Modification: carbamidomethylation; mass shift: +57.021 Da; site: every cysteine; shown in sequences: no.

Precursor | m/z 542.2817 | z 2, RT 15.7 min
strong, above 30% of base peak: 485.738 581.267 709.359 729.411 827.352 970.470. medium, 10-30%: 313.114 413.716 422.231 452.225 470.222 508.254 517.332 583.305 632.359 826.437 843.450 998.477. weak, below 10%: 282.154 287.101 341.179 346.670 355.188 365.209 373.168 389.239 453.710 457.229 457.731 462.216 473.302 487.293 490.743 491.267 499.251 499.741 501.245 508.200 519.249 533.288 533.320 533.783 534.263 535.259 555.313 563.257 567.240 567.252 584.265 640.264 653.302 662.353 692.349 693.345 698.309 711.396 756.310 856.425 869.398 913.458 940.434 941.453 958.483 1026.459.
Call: IGGFKEYNR
Probability: 0.99
Modified residues: none | Elemental formula: C49H74N14O14 | Calculated mass: 1082.5509 Da | Mass error: -1.9 ppm | Intensity explained: 32% | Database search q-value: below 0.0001 | Order not fixed by the main ion series: Y7-R9
Annotated peaks: 452.23 is y3+ | 581.27 is y4+ | 709.36 is y5+ | 355.19 is y5++ | 856.43 is y6+ | 913.46 is y7+ | 457.23 is y7++ | 970.47 is y8+ | 485.74 is y8++ | 563.26 is y4-H2O+ | 692.35 is y5-NH3+ | 346.67 is y5-NH3++ | 533.29 is parent-H2O++ | 457.73 is y7++ isotope

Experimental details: The sample material stems from Flavobacterium sp. F52. The sample: strain: DSM2064 (UW101); material: whole cells; medium: minimal A medium with glucose. For digestion, trypsin was used. For these measurements the instrument was Orbitrap Fusion.